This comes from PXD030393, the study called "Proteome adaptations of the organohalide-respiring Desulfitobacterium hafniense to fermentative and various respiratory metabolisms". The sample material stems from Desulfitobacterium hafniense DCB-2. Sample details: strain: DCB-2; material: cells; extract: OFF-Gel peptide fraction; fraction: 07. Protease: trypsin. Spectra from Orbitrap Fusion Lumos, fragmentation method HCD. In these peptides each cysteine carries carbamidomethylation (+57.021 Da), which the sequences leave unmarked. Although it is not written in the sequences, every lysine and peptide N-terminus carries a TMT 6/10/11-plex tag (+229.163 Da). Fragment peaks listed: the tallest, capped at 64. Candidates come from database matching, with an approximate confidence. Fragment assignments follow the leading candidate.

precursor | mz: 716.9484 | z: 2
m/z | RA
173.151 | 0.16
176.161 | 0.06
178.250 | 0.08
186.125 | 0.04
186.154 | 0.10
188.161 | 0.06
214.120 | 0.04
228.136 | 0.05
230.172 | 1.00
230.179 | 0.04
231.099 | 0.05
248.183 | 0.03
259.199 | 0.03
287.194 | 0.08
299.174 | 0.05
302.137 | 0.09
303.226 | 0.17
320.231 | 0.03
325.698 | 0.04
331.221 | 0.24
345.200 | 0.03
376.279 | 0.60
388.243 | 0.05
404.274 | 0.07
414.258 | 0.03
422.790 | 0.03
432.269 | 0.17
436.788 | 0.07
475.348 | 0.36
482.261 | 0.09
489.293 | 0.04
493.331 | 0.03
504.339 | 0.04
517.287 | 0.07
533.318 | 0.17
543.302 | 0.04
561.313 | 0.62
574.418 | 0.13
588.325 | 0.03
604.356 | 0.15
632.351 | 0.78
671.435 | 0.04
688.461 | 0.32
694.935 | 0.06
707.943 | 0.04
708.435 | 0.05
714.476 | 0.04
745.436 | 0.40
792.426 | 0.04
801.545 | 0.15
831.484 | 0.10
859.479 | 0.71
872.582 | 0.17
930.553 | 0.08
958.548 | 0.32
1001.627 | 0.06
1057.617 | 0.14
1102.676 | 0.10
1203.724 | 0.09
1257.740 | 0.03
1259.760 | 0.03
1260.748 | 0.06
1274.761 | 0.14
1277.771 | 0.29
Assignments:
mz,ion
376.279,y1 +K
475.348,y2 +V
574.418,y3 +V
688.461,y4 +N
801.545,y5 +I
872.582,y6 +A
1001.627,y7 +E
1102.676,y8 +T
331.221,b1 +T
432.269,b2 +T
561.313,b3 +E
632.351,b4 +A
745.436,b5 +I
859.479,b6 +N
958.548,b7 +V
1057.617,b8 +V
671.435,y4-NH3
414.258,b2-H2O
543.302,b3-H2O
303.226,a1
404.274,a2
533.318,a3
604.356,a4
831.484,a6
930.553,a7
707.943,p-H2O^2
708.435,p-NH3^2
186.125,int(NV-CO)
214.120,int(NV)
228.136,int(IN)
231.099,int(TE)
299.174,int(AIN)
302.137,int(TEA)
230.172,cleaved tag
Candidate: TTEAINVVK
Confidence in the match: almost certain
Mods: only the fixed ones
Molecular formula: C58[13C]8H115N13[15N]2O19
Theoretical neutral mass: 1431.8703 Da
Precursor mass error: +8.3 ppm
Bonds covered: 8 of 8
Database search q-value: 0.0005
Protein: [methyl-Co(III) glycine betaine-specific corrinoid protein]--tetrahydrofolate methyltransferase (mtgA, Q24SP6)
Protein positions: 206-214
Observed mass: 1431.882 Da
Peptide ends: one end was not made by the enzyme
Order not shown by the fragments: none